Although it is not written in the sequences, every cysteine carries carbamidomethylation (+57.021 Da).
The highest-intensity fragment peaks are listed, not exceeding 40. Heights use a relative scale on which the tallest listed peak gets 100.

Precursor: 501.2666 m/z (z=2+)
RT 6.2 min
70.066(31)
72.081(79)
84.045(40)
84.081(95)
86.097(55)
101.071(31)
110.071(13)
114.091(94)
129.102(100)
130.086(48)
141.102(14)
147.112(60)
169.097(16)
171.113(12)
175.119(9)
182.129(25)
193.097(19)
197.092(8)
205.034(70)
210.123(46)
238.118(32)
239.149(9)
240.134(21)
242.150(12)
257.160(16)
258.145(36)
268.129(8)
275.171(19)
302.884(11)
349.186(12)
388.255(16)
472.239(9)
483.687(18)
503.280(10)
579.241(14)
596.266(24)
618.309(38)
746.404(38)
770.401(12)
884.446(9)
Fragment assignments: 72.081 is imm V; 84.045 is imm Q-NH3; 84.081 is imm K-NH3; 86.097 is imm L/I; 101.071 is imm Q; 114.091 is a1+; 129.102 is y1-H2O+; 130.086 is y1-NH3+; 147.112 is y1+; 238.118 is b2-H2O+; 242.150 is internal IQ; 257.160 is y2-H2O+; 258.145 is y2-NH3+; 275.171 is y2+; 388.255 is y3+; 472.239 is internal KDDI; 503.280 is y4+; 596.266 is b5-H2O+; 618.309 is y5+; 746.404 is y6+
Best match: (+42.01)-VNKDDIQK (0.90)
Elemental formula: C42H72N12O16
Explained intensity: 69%
Precursor neutral mass: 1000.519 Da
Residues whose order the peaks leave open: V1-N2

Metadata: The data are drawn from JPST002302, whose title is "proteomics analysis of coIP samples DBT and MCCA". The sample is from Mus musculus. Heart lysates in RIPA buffer immunoprecipitated with anti-DBT, anti-MCCA or IgG on protein G beads; tryptic peptides analysed label-free by nanoLC C18 on Q Exactive HF, positive ESI, data-dependent acquisition. Experimental condition: genotype: wild type; treatment: IgG control pull-down. Protease for the digest: trypsin. Method used for fragmentation: HCD.